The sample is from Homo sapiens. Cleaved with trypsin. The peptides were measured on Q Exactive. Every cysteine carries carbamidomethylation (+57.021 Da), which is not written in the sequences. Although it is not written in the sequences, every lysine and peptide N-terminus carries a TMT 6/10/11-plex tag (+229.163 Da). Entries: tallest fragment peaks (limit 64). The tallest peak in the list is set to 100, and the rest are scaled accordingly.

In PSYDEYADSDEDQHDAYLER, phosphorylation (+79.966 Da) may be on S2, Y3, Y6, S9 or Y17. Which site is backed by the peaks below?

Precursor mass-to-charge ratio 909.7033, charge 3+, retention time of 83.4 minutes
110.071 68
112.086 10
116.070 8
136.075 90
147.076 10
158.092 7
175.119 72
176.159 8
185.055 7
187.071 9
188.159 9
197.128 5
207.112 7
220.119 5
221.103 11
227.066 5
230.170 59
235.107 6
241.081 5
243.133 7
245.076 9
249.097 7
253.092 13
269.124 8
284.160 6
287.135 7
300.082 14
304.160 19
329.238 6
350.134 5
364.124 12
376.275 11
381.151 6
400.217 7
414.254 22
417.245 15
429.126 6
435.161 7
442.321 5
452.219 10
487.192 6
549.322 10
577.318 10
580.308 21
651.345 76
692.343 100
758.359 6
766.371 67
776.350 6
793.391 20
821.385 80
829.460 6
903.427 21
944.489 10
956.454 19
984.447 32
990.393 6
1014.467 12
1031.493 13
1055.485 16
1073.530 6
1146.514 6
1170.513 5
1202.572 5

The ion evidence from b6 at 984.447, b7 at 1055.485 and b8 at 1170.513 matches a modified S9 and not a modification on Y6. On the basis of b4 at 692.343, b5 at 821.385 and b6 at 984.447, the site that fits is S9, not Y3. S9 fits b4 at 692.343, b5 at 821.385 and b6 at 984.447; the alternative, S2, fails to. The modification sits at S9, so the peptide is PSYDEYADS(+79.97)DEDQHDAYLER.

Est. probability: 99%
Fragment assignments: 175.119 -> y1, 304.160 -> y2, 417.245 -> y3, 580.308 -> y4, 651.345 -> y5, 766.371 -> y6, 903.427 -> y7, 452.219 -> y7^2+, 1031.493 -> y8, 1146.514 -> y9, 414.254 -> b2, 577.318 -> b3, 692.343 -> b4, 821.385 -> b5, 984.447 -> b6, 1055.485 -> b7, 1170.513 -> b8, 158.092 -> y1-NH3, 287.135 -> y2-NH3, 400.217 -> y3-NH3, 1014.467 -> y8-NH3, 549.322 -> a3, 793.391 -> a5, 956.454 -> a6, 187.071 -> int. AD, 207.112 -> int. YA-CO, 227.066 -> int. DE-H2O, 235.107 -> int. YA, 243.133 -> int. LE, 245.076 -> int. DE, 253.092 -> int. HD, 350.134 -> int. YAD, 381.151 -> int. DQH, 487.192 -> int. HDAY, 110.071 -> immonium H, 112.086 -> immonium R-NH3, 136.075 -> immonium Y, 230.170 -> whole tag